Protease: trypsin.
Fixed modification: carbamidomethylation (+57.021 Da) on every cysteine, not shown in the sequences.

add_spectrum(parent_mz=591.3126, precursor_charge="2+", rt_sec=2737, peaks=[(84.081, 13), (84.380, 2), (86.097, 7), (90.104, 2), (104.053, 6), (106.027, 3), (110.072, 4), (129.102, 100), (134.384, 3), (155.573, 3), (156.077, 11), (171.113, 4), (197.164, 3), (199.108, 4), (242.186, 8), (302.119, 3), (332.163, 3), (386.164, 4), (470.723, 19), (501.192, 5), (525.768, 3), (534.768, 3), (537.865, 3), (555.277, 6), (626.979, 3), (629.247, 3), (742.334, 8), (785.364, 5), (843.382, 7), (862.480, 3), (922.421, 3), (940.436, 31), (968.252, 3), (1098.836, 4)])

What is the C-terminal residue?
Histidine, written H.

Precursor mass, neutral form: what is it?
The neutral mass is 1180.611 Da, from (m/z − 1.00728) × 2.

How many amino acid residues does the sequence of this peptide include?
10 residues.

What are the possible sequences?
IKPTIQDTEH, high

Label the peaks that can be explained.
156.077 y1, 386.164 y3, 501.192 y4, 629.247 y5, 742.334 y6, 843.382 y7, 940.436 y8, 470.723 y8^2+, 534.768 y9^2+, 242.186 b2, 922.421 y8-H2O, 525.768 y9-H2O^2+, 555.277 internal PTIQD, 84.081 Imm-K-NH3, 86.097 Imm-L/I, 110.072 Imm-H

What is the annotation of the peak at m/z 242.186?
m/z 242.186 is assigned as b2, that is, the first 2 residues (IK), charge 1+.

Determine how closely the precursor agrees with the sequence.
The calculated value is m/z 591.3117, and the resulting error is +1.6 ppm.

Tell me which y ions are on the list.
y1, y3, y4, y5, y6, y7, y8 and y9.

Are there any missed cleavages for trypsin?
Missed cleavages: none.